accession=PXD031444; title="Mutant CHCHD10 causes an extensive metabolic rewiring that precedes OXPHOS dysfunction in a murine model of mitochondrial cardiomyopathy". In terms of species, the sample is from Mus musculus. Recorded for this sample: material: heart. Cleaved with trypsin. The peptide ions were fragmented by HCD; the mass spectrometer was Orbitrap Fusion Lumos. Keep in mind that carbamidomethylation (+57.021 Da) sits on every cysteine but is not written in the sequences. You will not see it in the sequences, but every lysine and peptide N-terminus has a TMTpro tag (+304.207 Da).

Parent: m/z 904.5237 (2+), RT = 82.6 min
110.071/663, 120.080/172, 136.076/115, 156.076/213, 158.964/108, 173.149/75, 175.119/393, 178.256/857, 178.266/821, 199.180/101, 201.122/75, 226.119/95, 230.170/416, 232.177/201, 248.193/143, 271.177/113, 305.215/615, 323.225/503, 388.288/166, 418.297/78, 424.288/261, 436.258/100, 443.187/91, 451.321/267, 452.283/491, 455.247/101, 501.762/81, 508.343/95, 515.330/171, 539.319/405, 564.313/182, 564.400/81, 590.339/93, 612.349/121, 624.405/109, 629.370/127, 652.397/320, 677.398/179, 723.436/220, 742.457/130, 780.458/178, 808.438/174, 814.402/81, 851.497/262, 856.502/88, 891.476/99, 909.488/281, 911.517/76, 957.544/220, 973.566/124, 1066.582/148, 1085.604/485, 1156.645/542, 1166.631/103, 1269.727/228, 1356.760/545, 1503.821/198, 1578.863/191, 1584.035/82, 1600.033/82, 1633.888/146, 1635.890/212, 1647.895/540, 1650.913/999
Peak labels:
305.215 → tag ion
1356.760 → y14
1156.645 → y12
452.283 → b1
1085.604 → y11
539.319 → b2
175.119 → y1
652.397 → b3
851.497 → b6
424.288 → a1
1269.727 → y13
957.544 → y9
723.436 → b4
1503.821 → b13-NH3
780.458 → b5
120.080 → imm(F)
515.330 → y5
1066.582 → b8
742.457 → y7
629.370 → y6
612.349 → y6-NH3
271.177 → y2-NH3
624.405 → a3
856.502 → y8
Best hit: FSLAGATNLNGGLLR
How sure: 99%
Chemical formula: C74[13C]7H135N21[15N]2O23
Monoisotopic mass: 1807.0277 Da
Matched intensity: 42%
Protein: Inter-alpha-trypsin inhibitor heavy chain H1 (Itih1, Q61702)
Residues: 359-373
Precursor neutral mass: 1807.033 Da